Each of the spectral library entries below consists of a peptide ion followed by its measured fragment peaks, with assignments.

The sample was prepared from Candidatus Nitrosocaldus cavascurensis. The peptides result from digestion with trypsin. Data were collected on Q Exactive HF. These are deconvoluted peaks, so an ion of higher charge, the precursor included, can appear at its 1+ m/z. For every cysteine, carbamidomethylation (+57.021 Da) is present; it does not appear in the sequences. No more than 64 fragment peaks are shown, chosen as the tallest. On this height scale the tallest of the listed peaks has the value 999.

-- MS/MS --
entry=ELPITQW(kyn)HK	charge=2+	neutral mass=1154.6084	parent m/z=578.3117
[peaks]
"913.488","999" y7+
"356.068","796"
"355.069","473"
"215.139","437" a2+
"703.351","430" y5+
"299.060","366"
"183.149","338"
"285.007","270"
"239.095","258"
"895.478","231" y7-H2O+
"158.964","229"
"86.097","228" imm L/I
"91.058","193"
"167.055","172"
"211.144","147"
"419.993","137"
"816.435","135" y6+
"197.128","113"
"1155.528","99"
"284.172","97" y2+
"685.339","79" y5-H2O+
"374.079","77"
"416.036","77"
"243.134","75" b2+
"418.995","75"
"147.113","66" y1+
"143.118","65"
"767.384","63" internal-PITQW(kyn)H
"221.084","60"
"129.102","55" y1-H2O+
"149.045","52"
"84.081","51" imm K-NH3
"312.191","48" a3+
"303.018","47"
"630.325","47" internal-PITQW(kyn)
"373.080","46"
"241.091","45"
"345.974","42"
"701.359","41"
"474.245","40" y3+
"171.113","40"
"225.123","39" b2-H2O+
"266.161","37" y2-H2O+
"602.304","36" y4+
"785.392","36"
"102.055","33" a1+
"456.755","32"
"401.984","30"
"475.003","29"
"415.036","29"
"457.275","28"
"225.042","28"
"821.418","27"
"222.084","27"
"584.293","26" y4-H2O+
"344.976","26"
"322.176","26" b3-H2O+
"912.497","25"
"185.165","25"
"557.247","25" internal-TQW(kyn)H
"110.072","25" imm H
"281.049","25"
"130.086","24" y1-NH3+
"457.220","23" y3-NH3+
Assignment confidence: strong